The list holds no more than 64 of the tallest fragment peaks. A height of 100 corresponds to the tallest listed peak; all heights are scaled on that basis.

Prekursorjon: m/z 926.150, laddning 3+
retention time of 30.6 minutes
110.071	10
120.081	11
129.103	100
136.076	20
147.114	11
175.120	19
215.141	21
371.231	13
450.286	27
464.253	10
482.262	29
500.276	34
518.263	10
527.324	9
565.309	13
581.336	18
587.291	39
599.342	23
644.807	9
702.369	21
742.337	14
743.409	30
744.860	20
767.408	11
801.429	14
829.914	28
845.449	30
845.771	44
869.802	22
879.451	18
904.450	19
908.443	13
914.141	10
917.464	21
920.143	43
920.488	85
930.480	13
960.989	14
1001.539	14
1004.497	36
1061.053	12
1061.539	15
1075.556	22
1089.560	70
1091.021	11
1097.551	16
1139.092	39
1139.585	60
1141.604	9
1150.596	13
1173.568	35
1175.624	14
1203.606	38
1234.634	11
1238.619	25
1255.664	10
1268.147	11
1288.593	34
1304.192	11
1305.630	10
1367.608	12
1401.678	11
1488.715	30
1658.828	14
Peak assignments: 110.071 [imm H] | 120.081 [imm F] | 136.076 [imm Y] | 175.120 [y1] | 215.141 [a2] | 371.231 [b3] | 450.286 [y3] | 482.262 [b4-H2O] | 500.276 [b4] | 565.309 [y4] | 581.336 [b5-H2O] | 587.291 [y10++] | 599.342 [b5] | 644.807 [y11++] | 702.369 [y5] | 744.860 [y13++] | 801.429 [y6] | 829.914 [y15++] | 879.451 [y16++] | 920.143 [parent-H2O+++] | 930.480 [y7] | 960.989 [y17++] | 1001.539 [b9-H2O] | 1004.497 [y18++] | 1061.053 [y19++] | 1089.560 [y20++] | 1097.551 [b21-H2O++] | 1139.092 [y21++] | 1139.585 [y21++ M+1] | 1173.568 [y10] | 1175.624 [b11] | 1203.606 [y22++] | 1288.593 [y11] | 1401.678 [y12] | 1488.715 [y13] | 1658.828 [y15]
Plausible peptides:
  ELKEVGLSYVGISLDGGEEVHDKFR (confident)
Modified residues: none
Theoretical neutral mass: 2775.4079 Da
Intensity explained: 60%
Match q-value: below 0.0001

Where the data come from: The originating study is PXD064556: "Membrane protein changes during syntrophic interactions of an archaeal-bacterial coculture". Species in the dataset: Nitratidesulfovibrio vulgaris str. Hildenborough and Methanococcus maripaludis S2. Sample details: material: whole cells; medium: CCMA medium, anaerobic, 37 °C; time: stationary phase. Enzyme: trypsin. Acquired on Orbitrap Exploris 480 with HCD.